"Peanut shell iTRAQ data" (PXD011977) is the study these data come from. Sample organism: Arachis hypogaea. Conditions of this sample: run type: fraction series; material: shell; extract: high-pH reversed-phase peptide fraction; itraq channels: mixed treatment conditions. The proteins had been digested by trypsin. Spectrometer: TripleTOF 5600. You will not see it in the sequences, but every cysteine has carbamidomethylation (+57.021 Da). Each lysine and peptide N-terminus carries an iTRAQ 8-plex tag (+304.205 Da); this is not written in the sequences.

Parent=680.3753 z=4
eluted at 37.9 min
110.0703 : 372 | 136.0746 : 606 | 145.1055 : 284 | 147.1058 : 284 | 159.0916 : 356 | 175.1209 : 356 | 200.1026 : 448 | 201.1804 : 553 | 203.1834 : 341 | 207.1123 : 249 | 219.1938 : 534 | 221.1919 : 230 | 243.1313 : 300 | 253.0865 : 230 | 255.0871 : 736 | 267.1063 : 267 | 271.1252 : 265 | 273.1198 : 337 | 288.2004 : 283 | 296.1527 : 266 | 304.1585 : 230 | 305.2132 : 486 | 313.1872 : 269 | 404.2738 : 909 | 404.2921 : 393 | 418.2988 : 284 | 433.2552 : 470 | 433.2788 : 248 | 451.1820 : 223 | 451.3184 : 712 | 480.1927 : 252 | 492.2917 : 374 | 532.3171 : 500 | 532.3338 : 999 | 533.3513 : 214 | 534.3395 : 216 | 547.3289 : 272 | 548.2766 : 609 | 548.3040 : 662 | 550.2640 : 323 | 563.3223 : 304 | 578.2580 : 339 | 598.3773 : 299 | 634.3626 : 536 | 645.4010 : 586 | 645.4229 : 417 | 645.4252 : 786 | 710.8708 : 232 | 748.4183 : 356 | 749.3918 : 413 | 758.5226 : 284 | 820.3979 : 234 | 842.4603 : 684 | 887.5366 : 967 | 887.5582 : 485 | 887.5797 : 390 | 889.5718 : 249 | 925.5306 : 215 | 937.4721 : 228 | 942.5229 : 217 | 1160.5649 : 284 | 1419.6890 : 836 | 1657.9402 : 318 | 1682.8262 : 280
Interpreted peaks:
- 451.32: y1
- 598.38: y2
- 842.46: y4
- 1419.69: y9
- 404.27: b1
- 532.33: b2
- 645.42: b3
- 758.52: b4
- 887.56: b5
- 313.19: internal IAQ
- 578.26: internal PDEHV
- 110.07: imm(H)
- 305.21: whole tag
Matches:
- VQLLEIAQVPDEHVN[+0.9840]EFK via the M+1 peak | moderate, 70%
- VQLLEIAQ[+0.9840]VPDEHVN[+0.9840]EFK | very low, 20%
Deamidation and a 13C precursor both add about 1 Da.
Precursor neutral mass: 2717.472 Da (M+1 peak)